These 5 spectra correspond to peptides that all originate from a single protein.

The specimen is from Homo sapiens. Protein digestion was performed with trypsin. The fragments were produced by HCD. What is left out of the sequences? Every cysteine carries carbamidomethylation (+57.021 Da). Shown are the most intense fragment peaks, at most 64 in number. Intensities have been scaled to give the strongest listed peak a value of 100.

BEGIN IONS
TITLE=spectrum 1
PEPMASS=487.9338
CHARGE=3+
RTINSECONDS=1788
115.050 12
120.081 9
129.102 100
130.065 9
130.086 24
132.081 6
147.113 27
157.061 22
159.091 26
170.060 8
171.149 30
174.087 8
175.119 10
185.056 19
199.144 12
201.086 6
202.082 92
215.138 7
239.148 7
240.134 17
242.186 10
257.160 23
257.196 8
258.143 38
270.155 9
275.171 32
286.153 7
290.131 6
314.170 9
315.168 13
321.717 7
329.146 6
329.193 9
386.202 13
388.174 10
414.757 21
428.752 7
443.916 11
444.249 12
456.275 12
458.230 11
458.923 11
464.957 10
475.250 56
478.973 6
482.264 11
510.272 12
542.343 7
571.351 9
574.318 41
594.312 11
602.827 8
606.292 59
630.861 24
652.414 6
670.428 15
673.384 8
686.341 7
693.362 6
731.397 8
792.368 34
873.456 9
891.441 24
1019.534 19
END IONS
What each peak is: y1-H2O at 129.102 | y1-NH3 at 130.086 | y1 at 147.113 | Imm-W at 159.091 | a2 at 174.087 | b2-NH3 at 185.056 | internal-AE at 201.086 | b2 at 202.082 | internal-IK at 242.186 | y2-H2O at 257.160 | internal-KK at 257.196 | y2-NH3 at 258.143 | y2 at 275.171 | internal-VW at 286.153 | b3 at 315.168 | internal-AEQ at 329.146 | y3-H2O at 386.202 | y6-NH3²⁺ at 388.174 | b7²⁺ at 428.752 | y4-NH3 at 458.230 | y11³⁺ at 458.923 | y4 at 475.250 | p-NH3³⁺ at 482.264 | y8²⁺ at 510.272 | internal-KKVW at 542.343 | b5 at 571.351 | y9²⁺ at 574.318 | b10²⁺ at 594.312 | y5 at 606.292 | y10²⁺ at 630.861 | b6-H2O at 652.414 | b6 at 670.428 | p²⁺ at 731.397 | y6 at 792.368 | y7 at 891.441 | y8 at 1019.534
Candidate: SNIKKVWMAEQK
Estimated probability: 99%

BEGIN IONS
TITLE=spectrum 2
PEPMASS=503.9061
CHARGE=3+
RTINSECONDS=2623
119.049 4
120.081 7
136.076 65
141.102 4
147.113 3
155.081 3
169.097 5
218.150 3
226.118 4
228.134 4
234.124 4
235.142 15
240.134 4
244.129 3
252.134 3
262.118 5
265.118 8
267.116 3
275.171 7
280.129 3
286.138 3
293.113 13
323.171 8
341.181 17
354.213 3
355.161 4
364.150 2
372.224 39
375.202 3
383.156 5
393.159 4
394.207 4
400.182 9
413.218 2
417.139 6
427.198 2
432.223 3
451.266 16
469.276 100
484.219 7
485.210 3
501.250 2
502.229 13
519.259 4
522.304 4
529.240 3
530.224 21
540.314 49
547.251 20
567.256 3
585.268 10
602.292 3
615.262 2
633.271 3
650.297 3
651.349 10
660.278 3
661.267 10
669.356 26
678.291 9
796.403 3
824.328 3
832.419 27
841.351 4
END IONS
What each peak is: Imm-F at 120.081 | Imm-Y at 136.076 | internal-AP-CO at 141.102 | y1 at 147.113 | internal-PG at 155.081 | internal-AP at 169.097 | y2 at 218.150 | internal-PGA at 226.118 | internal-LN at 228.134 | internal-NF-CO at 234.124 | y5²⁺ at 235.142 | internal-PPG at 252.134 | internal-NF at 262.118 | internal-YE-CO at 265.118 | y3 at 275.171 | b3 at 286.138 | internal-YE at 293.113 | internal-APPG at 323.171 | y4-H2O at 354.213 | internal-YEA at 364.150 | y4 at 372.224 | internal-LNF at 375.202 | b4-NH3 at 383.156 | internal-NFM at 393.159 | b4 at 400.182 | internal-GLNF at 432.223 | y5 at 469.276 | a5 at 519.259 | b5-H2O at 529.240 | b5-NH3 at 530.224 | y6 at 540.314 | b5 at 547.251 | a6 at 650.297 | y7-H2O at 651.349 | b6-H2O at 660.278 | b6-NH3 at 661.267 | y7 at 669.356 | b6 at 678.291 | b7-NH3 at 824.328 | y8 at 832.419 | b7 at 841.351
Candidate: N(deam)GLNFMYEAPPGAK
Estimated probability: 98%

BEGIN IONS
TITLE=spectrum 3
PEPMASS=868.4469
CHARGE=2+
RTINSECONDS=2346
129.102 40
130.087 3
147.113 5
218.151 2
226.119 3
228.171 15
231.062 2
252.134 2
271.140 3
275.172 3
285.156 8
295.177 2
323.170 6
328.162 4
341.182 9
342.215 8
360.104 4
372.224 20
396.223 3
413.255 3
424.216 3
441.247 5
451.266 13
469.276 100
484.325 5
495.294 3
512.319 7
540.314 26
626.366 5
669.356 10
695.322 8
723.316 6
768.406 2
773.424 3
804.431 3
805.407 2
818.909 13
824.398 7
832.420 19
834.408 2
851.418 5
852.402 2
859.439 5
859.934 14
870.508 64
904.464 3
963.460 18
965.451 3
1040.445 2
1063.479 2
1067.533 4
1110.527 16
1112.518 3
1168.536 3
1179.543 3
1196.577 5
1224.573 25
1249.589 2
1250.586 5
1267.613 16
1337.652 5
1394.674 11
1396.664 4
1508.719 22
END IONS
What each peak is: y1-H2O at 129.102 | y1-NH3 at 130.087 | y1 at 147.113 | y2 at 218.151 | internal-PGA at 226.119 | b2 at 228.171 | internal-PPG at 252.134 | y3 at 275.172 | internal-NGL at 285.156 | internal-APPG at 323.170 | b3 at 342.215 | y4 at 372.224 | y5 at 469.276 | a5 at 484.325 | b5-NH3 at 495.294 | b5 at 512.319 | y6 at 540.314 | b6 at 626.366 | y7 at 669.356 | b7 at 773.424 | y15²⁺ at 818.909 | y8 at 832.420 | p-H2O²⁺ at 859.439 | p-NH3²⁺ at 859.934 | b8 at 904.464 | y9 at 963.460 | b9 at 1067.533 | y10 at 1110.527 | b10-NH3 at 1179.543 | b10 at 1196.577 | y11 at 1224.573 | b11-NH3 at 1250.586 | b11 at 1267.613 | y12 at 1337.652 | y13 at 1394.674 | y14 at 1508.719
Candidate: VKNGLNFMYEAPPGAK
Estimated probability: 99%

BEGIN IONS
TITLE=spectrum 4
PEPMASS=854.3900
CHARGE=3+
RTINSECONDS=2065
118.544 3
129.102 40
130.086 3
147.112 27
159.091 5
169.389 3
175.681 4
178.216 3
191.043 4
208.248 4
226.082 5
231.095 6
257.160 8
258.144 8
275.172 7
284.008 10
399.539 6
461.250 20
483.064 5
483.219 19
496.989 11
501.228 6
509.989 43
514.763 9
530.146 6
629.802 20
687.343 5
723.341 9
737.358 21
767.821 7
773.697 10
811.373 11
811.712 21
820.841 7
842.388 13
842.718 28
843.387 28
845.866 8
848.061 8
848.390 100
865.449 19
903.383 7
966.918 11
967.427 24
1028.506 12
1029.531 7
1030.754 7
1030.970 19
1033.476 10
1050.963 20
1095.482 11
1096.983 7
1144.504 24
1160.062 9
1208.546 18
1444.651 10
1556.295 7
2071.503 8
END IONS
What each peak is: y1-H2O at 129.102 | y1-NH3 at 130.086 | y1 at 147.112 | Imm-W at 159.091 | b2-H2O at 226.082 | internal-ET at 231.095 | y2-H2O at 257.160 | y2-NH3 at 258.144 | y2 at 275.172 | y3 at 461.250 | b4-H2O at 483.219 | b4 at 501.228 | y7²⁺ at 514.763 | y9²⁺ at 629.802 | y5 at 737.358 | y19³⁺ at 811.373 | y19³⁺ 13C at 811.712 | p-H2O³⁺ at 848.390 | y6 at 865.449 | y15²⁺ at 966.918 | y15²⁺ 13C at 967.427 | y7 at 1028.506 | y16²⁺ at 1030.970 | b17²⁺ at 1050.963 | y17²⁺ at 1095.482 | y11 at 1444.651
Candidate: ENKEKEETEGETEYKFEWQK
Estimated probability: 90%

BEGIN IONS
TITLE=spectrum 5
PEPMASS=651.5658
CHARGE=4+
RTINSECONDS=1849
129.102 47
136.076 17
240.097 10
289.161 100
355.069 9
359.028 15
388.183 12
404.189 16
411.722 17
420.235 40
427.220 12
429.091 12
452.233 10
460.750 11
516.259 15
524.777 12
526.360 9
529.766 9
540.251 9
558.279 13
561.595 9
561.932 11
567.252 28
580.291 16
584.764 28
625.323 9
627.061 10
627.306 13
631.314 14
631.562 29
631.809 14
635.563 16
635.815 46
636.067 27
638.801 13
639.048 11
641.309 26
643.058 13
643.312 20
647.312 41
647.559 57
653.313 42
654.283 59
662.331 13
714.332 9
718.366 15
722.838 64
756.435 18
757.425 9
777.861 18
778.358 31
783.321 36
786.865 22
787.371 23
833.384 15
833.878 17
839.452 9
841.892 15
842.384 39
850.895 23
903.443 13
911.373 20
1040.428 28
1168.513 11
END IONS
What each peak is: b2²⁺ at 129.102 | Imm-Y at 136.076 | y2 at 289.161 | y3 at 404.189 | b7²⁺ at 452.233 | b8²⁺ at 516.259 | y4 at 567.252 | b9²⁺ at 580.291 | y9²⁺ at 584.764 | b5-H2O at 625.323 | p-CH4SO⁴⁺ at 635.563 | p-CH4SO⁴⁺ 13C at 635.815 | p-CH4SO⁴⁺ 13C2 at 636.067 | y10²⁺ at 641.309 | p-NH3⁴⁺ at 647.312 | p-NH3⁴⁺ 13C at 647.559 | b10-NH3²⁺ at 653.313 | y5 at 654.283 | y11-NH3²⁺ at 714.332 | b11²⁺ at 718.366 | y11²⁺ at 722.838 | y12-H2O²⁺ at 777.861 | y12-NH3²⁺ at 778.358 | y6 at 783.321 | y12²⁺ at 786.865 | y12²⁺ 13C at 787.371 | y13-H2O²⁺ at 841.892 | y13-NH3²⁺ at 842.384 | y13²⁺ at 850.895 | y7 at 911.373 | y8 at 1040.428 | y9 at 1168.513
Candidate: KKQEELM(ox)QQYLKEQESYDNR
Estimated probability: 99%

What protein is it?
Corepressor interacting with RBPJ 1 (CIR1, Q86X95).

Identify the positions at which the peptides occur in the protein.
SNIKKVWMAEQK (20-31), KKQEELMQQYLKEQESYDNR (37-56), VKNGLNFMYEAPPGAK (64-79), NGLNFMYEAPPGAK (66-79), ENKEKEETEGETEYKFEWQK (81-100).

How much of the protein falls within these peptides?
Coverage = 68/450 residues = 15%.